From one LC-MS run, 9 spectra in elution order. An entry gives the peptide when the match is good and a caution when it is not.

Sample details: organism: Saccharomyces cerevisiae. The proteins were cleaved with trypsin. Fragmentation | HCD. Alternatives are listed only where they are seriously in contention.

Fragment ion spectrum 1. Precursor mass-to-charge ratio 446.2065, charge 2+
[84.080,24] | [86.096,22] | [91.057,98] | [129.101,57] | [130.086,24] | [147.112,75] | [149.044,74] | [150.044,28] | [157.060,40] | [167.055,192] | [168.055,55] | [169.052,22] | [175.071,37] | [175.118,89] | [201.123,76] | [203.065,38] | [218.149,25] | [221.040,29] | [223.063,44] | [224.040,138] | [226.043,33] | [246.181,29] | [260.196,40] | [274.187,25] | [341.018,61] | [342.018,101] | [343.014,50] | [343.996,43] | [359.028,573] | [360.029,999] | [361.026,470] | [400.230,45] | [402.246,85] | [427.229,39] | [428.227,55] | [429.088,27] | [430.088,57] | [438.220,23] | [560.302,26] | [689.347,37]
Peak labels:
m/z 147.112: y1
m/z 260.196: y2
m/z 560.302: y5
m/z 689.347: y6
m/z 203.065: b2
m/z 129.101: y1-H2O
m/z 130.086: y1-NH3
m/z 175.071: a2
m/z 84.080: K-NH3 immonium
m/z 86.096: L/I immonium
What it could be:
1. SDEANDIK: probable, 90%

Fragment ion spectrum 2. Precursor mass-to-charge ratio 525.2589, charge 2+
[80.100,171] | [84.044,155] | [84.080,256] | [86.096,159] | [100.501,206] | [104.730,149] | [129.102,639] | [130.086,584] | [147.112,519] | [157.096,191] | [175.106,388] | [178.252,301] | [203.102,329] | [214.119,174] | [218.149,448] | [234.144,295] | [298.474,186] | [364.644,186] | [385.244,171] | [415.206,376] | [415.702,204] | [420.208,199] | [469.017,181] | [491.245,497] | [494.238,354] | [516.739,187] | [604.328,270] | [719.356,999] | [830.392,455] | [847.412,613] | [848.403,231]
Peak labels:
m/z 147.112: y1
m/z 218.149: y2
m/z 420.208: y4
m/z 491.245: y5
m/z 604.328: y6
m/z 719.356: y7
m/z 847.412: y8
m/z 203.102: b2
m/z 129.102: y1-H2O
m/z 130.086: y1-NH3
m/z 830.392: y8-NH3
m/z 415.206: y8-H2O++
m/z 175.106: a2
m/z 516.739: precursor-NH3++
m/z 84.044: Q-NH3 immonium
m/z 84.080: K-NH3 immonium
m/z 86.096: L/I immonium
What it could be:
1. TTQDIASDAK: secure, 99%

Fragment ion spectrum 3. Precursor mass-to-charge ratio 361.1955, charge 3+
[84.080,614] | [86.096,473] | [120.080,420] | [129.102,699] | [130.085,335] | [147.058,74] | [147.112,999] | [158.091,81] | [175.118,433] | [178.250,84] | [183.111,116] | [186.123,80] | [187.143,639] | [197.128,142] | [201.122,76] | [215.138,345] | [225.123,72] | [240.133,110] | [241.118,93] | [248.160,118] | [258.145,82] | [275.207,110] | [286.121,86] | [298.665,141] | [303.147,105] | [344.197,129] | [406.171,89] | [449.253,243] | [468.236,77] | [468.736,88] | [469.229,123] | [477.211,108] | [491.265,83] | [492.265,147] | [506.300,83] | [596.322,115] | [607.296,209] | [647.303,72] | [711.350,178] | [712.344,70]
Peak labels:
m/z 147.112: y1
m/z 275.207: y2
m/z 449.253: y3
m/z 596.322: y4
m/z 298.665: y4++
m/z 711.350: y5
m/z 258.145: b2
m/z 468.236: b7++
m/z 129.102: y1-H2O
m/z 130.085: y1-NH3
m/z 240.133: b2-H2O
m/z 241.118: b2-NH3
m/z 469.229: b4-NH3
m/z 303.147: internal C[+71.0371]K
m/z 84.080: K-NH3 immonium
m/z 86.096: L/I immonium
m/z 120.080: F immonium
m/z 468.736: b7++ isotope
What it could be:
1. KEIDFC[+71.0371]KK: probable, 90%

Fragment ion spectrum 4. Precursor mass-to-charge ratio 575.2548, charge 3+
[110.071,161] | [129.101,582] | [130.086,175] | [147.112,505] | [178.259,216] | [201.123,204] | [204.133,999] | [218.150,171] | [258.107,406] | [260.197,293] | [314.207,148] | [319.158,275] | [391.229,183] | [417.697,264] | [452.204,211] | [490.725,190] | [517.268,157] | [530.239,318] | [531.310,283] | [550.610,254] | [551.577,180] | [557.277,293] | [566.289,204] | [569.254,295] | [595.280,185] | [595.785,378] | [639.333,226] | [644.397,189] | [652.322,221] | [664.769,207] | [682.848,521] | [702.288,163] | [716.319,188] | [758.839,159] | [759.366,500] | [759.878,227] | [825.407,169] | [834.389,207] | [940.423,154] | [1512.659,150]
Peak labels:
m/z 147.112: y1
m/z 569.254: y5
m/z 716.319: y6
m/z 551.577: y13+++
m/z 834.389: b7
m/z 417.697: b7++
m/z 129.101: y1-H2O
m/z 130.086: y1-NH3
m/z 110.071: H immonium
What it could be:
1. AHRPEQDC[+71.0371]FGDSYK: probable, 90%

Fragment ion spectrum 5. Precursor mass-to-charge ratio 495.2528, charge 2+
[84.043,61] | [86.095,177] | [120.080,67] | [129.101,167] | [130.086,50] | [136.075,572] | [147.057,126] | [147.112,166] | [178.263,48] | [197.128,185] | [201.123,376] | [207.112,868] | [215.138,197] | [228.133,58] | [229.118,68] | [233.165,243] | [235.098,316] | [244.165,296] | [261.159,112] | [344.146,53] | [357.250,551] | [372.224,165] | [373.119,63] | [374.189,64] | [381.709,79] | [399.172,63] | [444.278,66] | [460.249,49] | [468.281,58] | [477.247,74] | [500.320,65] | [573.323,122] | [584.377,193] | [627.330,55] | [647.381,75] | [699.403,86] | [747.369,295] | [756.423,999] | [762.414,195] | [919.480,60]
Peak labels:
m/z 147.112: y1
m/z 244.165: y2
m/z 357.250: y3
m/z 444.278: y4
m/z 573.323: y5
m/z 747.369: y6
m/z 374.189: y6++
m/z 129.101: y1-H2O
m/z 130.086: y1-NH3
m/z 399.172: b3-H2O
m/z 215.138: a2
m/z 84.043: E-H2O immonium
m/z 86.095: L/I immonium
What it could be:
1. EIC[+71.0371]ESLPK: probable, 90%

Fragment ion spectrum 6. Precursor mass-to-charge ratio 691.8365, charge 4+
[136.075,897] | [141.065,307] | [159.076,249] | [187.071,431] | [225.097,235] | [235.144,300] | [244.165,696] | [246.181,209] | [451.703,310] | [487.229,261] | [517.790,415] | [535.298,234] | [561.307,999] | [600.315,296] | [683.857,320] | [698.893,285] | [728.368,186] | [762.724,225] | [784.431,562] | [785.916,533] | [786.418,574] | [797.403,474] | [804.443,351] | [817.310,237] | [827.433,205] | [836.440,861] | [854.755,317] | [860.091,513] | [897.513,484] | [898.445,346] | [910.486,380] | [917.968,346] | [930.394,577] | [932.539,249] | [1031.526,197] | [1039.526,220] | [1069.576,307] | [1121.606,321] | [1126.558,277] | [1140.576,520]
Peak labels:
m/z 246.181: y2
m/z 804.443: y8
m/z 932.539: y9
m/z 535.298: y10++
m/z 698.893: y13++
m/z 785.916: y14++
m/z 836.440: y15++
m/z 917.968: y16++
m/z 1031.526: y18++
m/z 762.724: y20+++
m/z 860.091: y22+++
m/z 187.071: b2
m/z 817.310: b7
m/z 930.394: b8
m/z 827.433: y15-H2O++
m/z 159.076: a2
m/z 225.097: internal SH
m/z 136.075: Y immonium
m/z 786.418: y14++ isotope
What it could be:
1. ADYESHNLYTC[+71.0371]EVVHKTSSSPVVK: probable, 90%
Probably mixed in: GGGSSELTVEGTYK (2+, m/z 692.83): y7 797.403, y8 910.486, y9 1039.526, y10 1126.558

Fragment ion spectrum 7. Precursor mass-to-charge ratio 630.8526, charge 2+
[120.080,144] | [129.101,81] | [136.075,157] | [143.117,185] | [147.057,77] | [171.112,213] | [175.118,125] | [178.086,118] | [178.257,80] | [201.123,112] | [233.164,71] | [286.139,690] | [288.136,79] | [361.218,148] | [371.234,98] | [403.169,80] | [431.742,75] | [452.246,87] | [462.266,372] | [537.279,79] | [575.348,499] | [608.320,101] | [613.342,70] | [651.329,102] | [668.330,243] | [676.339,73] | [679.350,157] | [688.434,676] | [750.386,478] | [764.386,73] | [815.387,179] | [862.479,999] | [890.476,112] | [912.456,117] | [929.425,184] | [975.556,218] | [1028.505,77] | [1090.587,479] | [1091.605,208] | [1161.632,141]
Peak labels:
m/z 175.118: y1
m/z 361.218: y3
m/z 462.266: y4
m/z 575.348: y5
m/z 688.434: y6
m/z 862.479: y7
m/z 431.742: y7++
m/z 975.556: y8
m/z 1090.587: y9
m/z 1161.632: y10
m/z 171.112: b2
m/z 286.139: b3
m/z 537.279: y9-NH3++
m/z 143.117: a2
m/z 288.136: internal LC[+71.0371]
What it could be:
1. VADLC[+71.0371]LITSVR: probable, 90%
Probably mixed in: VQTHAAAALVNFSEFASK (3+, m/z 631.00): y4 452.246, b7 679.350, b8 750.386, y7 815.387, y9 1028.505

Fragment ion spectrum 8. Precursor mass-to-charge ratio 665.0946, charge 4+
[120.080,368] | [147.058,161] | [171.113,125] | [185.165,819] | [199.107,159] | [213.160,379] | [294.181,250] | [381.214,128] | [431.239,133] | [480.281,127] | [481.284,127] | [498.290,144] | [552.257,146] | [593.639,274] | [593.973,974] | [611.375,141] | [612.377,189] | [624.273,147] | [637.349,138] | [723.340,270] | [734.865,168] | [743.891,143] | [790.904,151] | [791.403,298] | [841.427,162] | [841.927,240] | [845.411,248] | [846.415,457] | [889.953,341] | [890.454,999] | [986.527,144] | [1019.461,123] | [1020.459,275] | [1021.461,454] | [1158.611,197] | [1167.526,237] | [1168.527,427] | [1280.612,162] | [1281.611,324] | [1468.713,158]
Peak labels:
m/z 986.527: y8
m/z 1158.611: y10
m/z 743.891: y13++
m/z 624.273: b7
m/z 723.340: b8
m/z 120.080: F immonium
What it could be:
1. AAAHSADVFTTVSQITAFEAEHLLK: uncertain, 60%

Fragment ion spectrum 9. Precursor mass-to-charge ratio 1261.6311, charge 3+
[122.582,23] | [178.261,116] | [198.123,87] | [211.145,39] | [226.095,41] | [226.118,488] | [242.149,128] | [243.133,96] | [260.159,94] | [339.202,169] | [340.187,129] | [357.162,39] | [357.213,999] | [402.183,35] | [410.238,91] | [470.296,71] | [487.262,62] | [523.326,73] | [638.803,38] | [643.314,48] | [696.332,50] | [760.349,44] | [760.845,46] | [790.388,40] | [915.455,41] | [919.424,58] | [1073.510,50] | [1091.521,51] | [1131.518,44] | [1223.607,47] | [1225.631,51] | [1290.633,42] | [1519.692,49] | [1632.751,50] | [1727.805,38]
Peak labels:
m/z 260.159: y2
m/z 357.213: y3
m/z 470.296: y4
m/z 402.183: b4
m/z 643.314: b6
m/z 790.388: b7
m/z 919.424: b8
m/z 1091.521: b10
m/z 1519.692: b14
m/z 1632.751: b15
m/z 242.149: y2-H2O
m/z 243.133: y2-NH3
m/z 339.202: y3-H2O
m/z 340.187: y3-NH3
m/z 1073.510: b10-H2O
m/z 1131.518: b11-NH3
m/z 198.123: internal PQ-CO
m/z 211.145: internal PL
m/z 226.118: internal PQ
m/z 410.238: internal PLQA
m/z 523.326: internal PLQAL
What it could be:
1. IGC[+71.0371]GLQFETAGNQELLM[+15.9949]LQQGLDADGNPLQALPQL: probable, 90%